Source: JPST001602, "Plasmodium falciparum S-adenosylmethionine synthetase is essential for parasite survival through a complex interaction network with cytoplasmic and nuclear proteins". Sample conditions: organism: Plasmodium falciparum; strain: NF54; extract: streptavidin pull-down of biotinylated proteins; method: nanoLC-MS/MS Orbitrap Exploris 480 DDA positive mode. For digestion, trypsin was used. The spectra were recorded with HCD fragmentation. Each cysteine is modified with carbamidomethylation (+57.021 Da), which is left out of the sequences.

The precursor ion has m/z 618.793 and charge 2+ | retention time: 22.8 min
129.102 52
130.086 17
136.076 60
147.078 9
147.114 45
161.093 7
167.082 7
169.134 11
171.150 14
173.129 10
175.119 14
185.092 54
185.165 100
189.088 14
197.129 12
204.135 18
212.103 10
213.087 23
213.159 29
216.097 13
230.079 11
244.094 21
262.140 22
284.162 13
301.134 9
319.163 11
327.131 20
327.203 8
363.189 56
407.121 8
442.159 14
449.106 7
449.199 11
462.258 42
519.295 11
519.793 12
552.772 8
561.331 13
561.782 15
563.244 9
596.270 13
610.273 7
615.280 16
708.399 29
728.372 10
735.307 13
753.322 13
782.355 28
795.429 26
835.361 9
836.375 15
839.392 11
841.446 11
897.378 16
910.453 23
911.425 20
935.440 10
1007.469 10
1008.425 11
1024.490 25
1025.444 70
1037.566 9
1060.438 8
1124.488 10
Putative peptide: DPNDSFVVTDK - very strong
Chemical formula: C53H81N13O21; Calculated monoisotopic mass: 1235.5670 Da; Share of listed intensity explained: 39%; Bonds covered: 9 of 10; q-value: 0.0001; Measured neutral mass: 1235.571 Da; Order not fixed by the main ion series: D1-P2
Peak assignments:
129.102  y1-H2O
130.086  y1-NH3
147.114  y1
185.092  a2
213.087  b2
262.140  y2
327.131  b3
363.189  y3
442.159  b4
462.258  y4
552.772  y10-NH3++
561.331  y5
610.273  p-NH3++
708.399  y6
795.429  y7
910.453  y8
1007.469  y9-NH3
1024.490  y9